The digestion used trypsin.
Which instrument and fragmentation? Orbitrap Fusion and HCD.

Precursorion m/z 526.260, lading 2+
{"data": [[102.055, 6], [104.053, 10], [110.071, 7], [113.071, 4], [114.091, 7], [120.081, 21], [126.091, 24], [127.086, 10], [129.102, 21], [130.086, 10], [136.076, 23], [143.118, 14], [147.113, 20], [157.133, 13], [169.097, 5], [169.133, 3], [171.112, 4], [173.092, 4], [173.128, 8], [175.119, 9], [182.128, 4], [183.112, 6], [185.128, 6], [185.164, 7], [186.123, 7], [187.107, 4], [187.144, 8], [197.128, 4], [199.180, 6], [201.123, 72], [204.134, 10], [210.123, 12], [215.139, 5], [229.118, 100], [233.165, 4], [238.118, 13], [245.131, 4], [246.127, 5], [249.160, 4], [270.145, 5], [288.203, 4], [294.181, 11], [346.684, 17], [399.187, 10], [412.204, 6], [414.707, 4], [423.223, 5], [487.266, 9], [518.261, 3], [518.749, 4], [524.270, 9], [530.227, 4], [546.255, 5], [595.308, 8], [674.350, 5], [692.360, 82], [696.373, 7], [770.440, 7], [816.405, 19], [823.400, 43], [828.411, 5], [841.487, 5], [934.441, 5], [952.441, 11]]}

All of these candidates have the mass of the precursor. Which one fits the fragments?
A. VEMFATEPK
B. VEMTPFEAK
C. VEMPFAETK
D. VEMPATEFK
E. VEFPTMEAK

D, that is, VEMPATEFK. How many b and y ions match? 7 for A, 7 for B, 8 for C, 11 for D and 5 for E.

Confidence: almost certain
Peak identities:
229.118 b_2
692.360 y_6
201.123 a_2
823.400 y_7
120.081 F immonium
129.102 y_1-H2O
147.113 y_1
346.684 y_6++
294.181 y_2
952.441 y_8
130.086 y_1-NH3
104.053 M immonium
399.187 internal-PATE
524.270 y_4
595.308 y_5
412.204 y_7++
102.055 E immonium
934.441 y_8-H2O
270.145 internal-PAT
674.350 y_6-H2O
546.255 internal-PATEF
169.097 internal-PA
423.223 y_3
173.092 internal-AT